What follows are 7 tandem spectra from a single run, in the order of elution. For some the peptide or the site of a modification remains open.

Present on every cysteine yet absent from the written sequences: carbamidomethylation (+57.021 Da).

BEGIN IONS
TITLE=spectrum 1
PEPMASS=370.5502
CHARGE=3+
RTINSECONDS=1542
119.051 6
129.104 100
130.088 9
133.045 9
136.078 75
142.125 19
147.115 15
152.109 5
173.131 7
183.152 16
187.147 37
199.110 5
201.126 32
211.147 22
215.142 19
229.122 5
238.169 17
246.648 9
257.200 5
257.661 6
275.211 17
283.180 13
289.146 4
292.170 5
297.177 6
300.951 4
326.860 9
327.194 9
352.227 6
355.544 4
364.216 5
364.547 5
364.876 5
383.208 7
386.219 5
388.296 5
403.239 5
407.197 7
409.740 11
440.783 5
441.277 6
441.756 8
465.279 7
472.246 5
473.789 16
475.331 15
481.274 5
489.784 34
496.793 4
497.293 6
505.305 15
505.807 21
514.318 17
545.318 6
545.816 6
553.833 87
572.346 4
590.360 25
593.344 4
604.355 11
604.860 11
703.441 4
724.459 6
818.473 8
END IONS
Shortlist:
1) YKDLDSIKK	low
2) YKDIDSIKK	low
Leucine and isoleucine cannot be told apart here.
Fragment assignments, taking the likeliest candidate: {"129.10": "y1-H2O", "136.08": "Imm-Y", "590.36": "y5", "238.17": "y4^2", "275.21": "y2", "473.79": "y8^2", "147.12": "y1", "475.33": "y4", "409.74": "y7^2", "130.09": "y1-NH3", "818.47": "y7", "465.28": "y8-NH3^2", "407.20": "b3", "352.23": "y6^2", "472.25": "int(KDLD)", "364.88": "prec-NH3^3", "388.30": "y3", "364.55": "prec-H2O^3", "257.20": "y2-H2O", "292.17": "b2", "703.44": "y6", "572.35": "y5-H2O"}

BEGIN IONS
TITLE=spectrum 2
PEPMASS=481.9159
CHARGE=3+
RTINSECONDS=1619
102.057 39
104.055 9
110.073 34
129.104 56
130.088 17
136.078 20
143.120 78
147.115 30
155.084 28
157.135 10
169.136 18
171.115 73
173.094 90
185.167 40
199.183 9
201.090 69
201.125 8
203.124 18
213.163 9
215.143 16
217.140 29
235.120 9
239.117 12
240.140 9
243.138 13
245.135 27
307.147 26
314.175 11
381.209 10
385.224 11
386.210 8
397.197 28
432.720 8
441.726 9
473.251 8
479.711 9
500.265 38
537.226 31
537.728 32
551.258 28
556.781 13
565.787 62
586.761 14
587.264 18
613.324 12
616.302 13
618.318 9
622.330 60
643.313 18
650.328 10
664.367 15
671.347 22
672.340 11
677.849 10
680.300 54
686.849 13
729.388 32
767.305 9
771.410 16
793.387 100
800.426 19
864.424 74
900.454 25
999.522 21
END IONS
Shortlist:
1) AEIMVEKEETHK	high
Chemical formula: C61H102N16O22S | Monoisotopic mass: 1442.7075 Da | Error: +12.7 ppm | Intensity explained: 41% | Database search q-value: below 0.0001 | Source protein: DNA-directed RNA polymerase subunit alpha (rpoA, A0A2R7ZUH6) | Residues whose order the peaks leave open: T10-H11
Fragment assignments: {"173.09": "a2", "201.09": "b2", "565.79": "y9^2", "622.33": "y10^2", "129.10": "y1-H2O", "102.06": "Imm-E", "500.27": "y8^2", "110.07": "Imm-H", "147.12": "y1", "900.45": "y7", "999.52": "y8", "643.31": "y5", "130.09": "y1-NH3", "771.41": "y6", "686.85": "y11^2", "556.78": "y9-H2O^2", "613.32": "y10-H2O^2", "314.18": "b3", "385.22": "y3", "677.85": "y11-H2O^2", "104.06": "Imm-M", "441.73": "y7-H2O^2", "473.25": "int(EIMV)", "386.21": "y6^2"}
Apparently also in the isolation window: VALEM(ox)QEK/2 at m/z 482.25, with b2 171.12, y4 551.26, y5 680.30, y6 793.39, y7 864.42

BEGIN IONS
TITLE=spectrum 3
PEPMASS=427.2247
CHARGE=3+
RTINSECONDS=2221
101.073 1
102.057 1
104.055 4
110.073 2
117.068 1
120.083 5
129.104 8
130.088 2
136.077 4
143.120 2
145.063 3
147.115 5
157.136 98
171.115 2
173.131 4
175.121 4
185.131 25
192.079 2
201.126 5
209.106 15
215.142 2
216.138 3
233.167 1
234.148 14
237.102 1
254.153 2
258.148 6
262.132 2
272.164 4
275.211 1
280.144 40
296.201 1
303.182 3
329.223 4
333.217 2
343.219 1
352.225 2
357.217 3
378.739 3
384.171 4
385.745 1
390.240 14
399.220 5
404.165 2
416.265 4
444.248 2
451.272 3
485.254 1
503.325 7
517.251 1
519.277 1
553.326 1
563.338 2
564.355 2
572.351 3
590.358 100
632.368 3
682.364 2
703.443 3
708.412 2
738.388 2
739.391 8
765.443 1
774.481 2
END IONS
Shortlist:
1) M(ox)QQLMDELKK	fairly high
Chemical formula: C53H94N14O18S2 | Monoisotopic mass: 1278.6312 Da | Error: +16.4 ppm | Intensity explained: 6% | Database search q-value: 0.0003 | Residues whose order the peaks leave open: M1-Q3, D6-L8
Fragment assignments: {"129.10": "y1-H2O", "147.12": "y1", "104.06": "Imm-M", "632.37": "y5", "130.09": "y1-NH3", "404.17": "b3", "101.07": "Imm-Q", "517.25": "b4", "275.21": "y2", "102.06": "Imm-E"}

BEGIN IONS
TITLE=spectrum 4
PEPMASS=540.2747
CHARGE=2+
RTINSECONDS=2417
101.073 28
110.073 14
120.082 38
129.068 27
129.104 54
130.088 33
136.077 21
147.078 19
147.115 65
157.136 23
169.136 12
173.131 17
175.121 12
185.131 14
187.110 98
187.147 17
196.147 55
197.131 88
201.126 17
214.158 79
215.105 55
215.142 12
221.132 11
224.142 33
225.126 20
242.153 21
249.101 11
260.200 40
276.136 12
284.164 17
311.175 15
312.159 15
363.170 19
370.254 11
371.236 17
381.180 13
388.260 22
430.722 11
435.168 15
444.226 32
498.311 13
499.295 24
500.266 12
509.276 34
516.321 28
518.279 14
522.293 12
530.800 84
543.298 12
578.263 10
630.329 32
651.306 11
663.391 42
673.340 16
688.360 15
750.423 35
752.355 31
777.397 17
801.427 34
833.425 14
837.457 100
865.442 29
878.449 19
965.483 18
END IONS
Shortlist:
1) DVLTM(ox)EDLK	high
Chemical formula: C45H78N10O18S | Monoisotopic mass: 1078.5216 Da | Error: +12.2 ppm | Intensity explained: 24% | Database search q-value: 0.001 | Residues whose order the peaks leave open: D1-V2, M5-D7
Fragment assignments: {"187.11": "a2", "147.12": "y1", "215.11": "b2", "129.10": "y1-H2O", "260.20": "y2", "130.09": "y1-NH3", "752.36": "y6", "865.44": "y7", "688.36": "y6-CH4SO", "651.31": "y5"}
Apparently also in the isolation window: ISTFSVGPDR/2 at m/z 539.79, with y1 175.12, b2 201.13, y4 444.23, y5 543.30, y6 630.33, y7 777.40, y8 878.45, y9 965.48

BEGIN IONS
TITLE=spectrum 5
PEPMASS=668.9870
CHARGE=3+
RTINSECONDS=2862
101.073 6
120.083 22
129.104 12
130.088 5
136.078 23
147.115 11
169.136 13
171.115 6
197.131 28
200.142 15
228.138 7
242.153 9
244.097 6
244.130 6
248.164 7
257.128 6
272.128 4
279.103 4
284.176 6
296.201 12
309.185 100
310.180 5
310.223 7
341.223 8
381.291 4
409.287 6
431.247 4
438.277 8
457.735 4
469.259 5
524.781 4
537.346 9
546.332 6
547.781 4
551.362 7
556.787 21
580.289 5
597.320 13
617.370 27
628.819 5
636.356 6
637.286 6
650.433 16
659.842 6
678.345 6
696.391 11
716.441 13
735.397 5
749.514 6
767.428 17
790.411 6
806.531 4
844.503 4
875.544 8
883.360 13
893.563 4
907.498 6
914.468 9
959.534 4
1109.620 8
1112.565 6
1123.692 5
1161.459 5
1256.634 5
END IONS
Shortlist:
1) KESYEMDYDQVANAITK	high
Chemical formula: C86H133N21O32S | Monoisotopic mass: 2003.9146 Da | Error: +12.2 ppm | Intensity explained: 39% | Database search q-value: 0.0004 | Source protein: Capsular biosynthesis protein (CKN69_01935, A0A7Z8G6P2) | Residues whose order the peaks leave open: K1-E5, M6-D7, N13-I15
Fragment assignments: {"309.19": "y6^2", "617.37": "y6", "136.08": "Imm-Y", "716.44": "y7", "883.36": "b7", "129.10": "y1-H2O", "147.12": "y1", "248.16": "y2", "257.13": "int(ANA)", "546.33": "y5", "101.07": "Imm-Q", "637.29": "b5", "130.09": "y1-NH3", "1161.46": "b9", "844.50": "y8", "959.53": "y9"}

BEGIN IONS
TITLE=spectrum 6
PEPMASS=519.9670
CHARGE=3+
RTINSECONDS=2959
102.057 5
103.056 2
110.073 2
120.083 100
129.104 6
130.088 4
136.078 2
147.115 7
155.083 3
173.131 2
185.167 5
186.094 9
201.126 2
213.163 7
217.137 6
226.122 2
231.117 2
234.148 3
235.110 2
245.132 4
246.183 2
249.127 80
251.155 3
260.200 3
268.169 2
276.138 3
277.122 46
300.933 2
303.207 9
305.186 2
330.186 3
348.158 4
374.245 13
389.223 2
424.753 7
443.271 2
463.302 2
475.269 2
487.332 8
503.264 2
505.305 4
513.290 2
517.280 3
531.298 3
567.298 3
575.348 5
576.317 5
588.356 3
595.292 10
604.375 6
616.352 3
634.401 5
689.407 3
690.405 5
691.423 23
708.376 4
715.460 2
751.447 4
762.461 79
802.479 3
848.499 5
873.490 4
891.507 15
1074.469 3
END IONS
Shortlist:
1) KGPFTPQNLSIDLK	fairly high
Chemical formula: C71H116N18O21 | Monoisotopic mass: 1556.8562 Da | Error: +14.7 ppm | Intensity explained: 23% | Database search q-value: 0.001 | Residues whose order the peaks leave open: K1-T5, P6-Q7, N8-L9, S10-D12
Fragment assignments: {"120.08": "Imm-F", "147.12": "y1", "129.10": "y1-H2O", "575.35": "y5", "130.09": "y1-NH3", "260.20": "y2", "531.30": "b5", "802.48": "y7", "513.29": "b5-H2O"}
Apparently also in the isolation window: FEAGFIAGVK/2 at m/z 519.79, with y2 246.18, b2 277.12, y3 303.21, b3 348.16, y4 374.25, y5 487.33, y6 634.40, y7 691.42, y8 762.46, y9 891.51

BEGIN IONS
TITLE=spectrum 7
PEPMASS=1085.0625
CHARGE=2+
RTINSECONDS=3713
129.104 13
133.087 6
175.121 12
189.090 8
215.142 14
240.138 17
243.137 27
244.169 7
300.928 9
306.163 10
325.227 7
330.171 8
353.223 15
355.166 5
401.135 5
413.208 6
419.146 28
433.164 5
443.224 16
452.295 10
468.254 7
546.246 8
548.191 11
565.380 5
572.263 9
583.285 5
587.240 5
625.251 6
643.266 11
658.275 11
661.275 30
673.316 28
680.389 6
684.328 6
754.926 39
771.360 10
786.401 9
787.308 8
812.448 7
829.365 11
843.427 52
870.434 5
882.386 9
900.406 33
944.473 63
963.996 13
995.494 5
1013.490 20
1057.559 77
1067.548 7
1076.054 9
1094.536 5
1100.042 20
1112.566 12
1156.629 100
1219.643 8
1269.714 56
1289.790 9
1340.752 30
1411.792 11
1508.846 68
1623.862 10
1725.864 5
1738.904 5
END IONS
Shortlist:
1) IESTDDPAAIVLTGITEHMR	high
Chemical formula: C92H153N25O33S | Monoisotopic mass: 2168.0783 Da | Error: +14.8 ppm | Intensity explained: 82% | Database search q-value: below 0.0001 | Residues whose order the peaks leave open: I1-E2
Fragment assignments: {"1156.63": "y10", "1057.56": "y9", "1508.85": "y14", "944.47": "y8", "1269.71": "y11", "843.43": "y7", "754.93": "y14^2", "900.41": "b9", "1340.75": "y12", "661.28": "b6", "673.32": "y5", "419.15": "int(STDD)", "243.14": "b2", "1013.49": "b10", "240.14": "int(PAA)", "443.22": "y3", "353.22": "int(PAAI)", "215.14": "a2", "964.00": "y18^2", "1112.57": "b11", "175.12": "y1", "829.37": "b8", "1411.79": "y13", "643.27": "b6-H2O", "452.30": "int(PAAIV)", "1623.86": "y15", "306.16": "y2", "786.40": "y6", "1076.05": "prec-H2O^2", "572.26": "y4", "189.09": "int(ST)", "330.17": "b3", "546.25": "b5", "812.45": "y15^2", "413.21": "b4-H2O", "1738.90": "y16", "565.38": "int(PAAIVL)", "433.16": "int(ESTD)", "355.17": "int(DPAA)"}

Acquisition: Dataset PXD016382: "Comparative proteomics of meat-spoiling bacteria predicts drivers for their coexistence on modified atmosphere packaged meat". Sample conditions: material: bacterial cells; medium: meat simulation medium; time: exponential growth phase. Protease used: trypsin. Tandem mass spectra were obtained on Q Exactive HF-X by means of HCD fragmentation.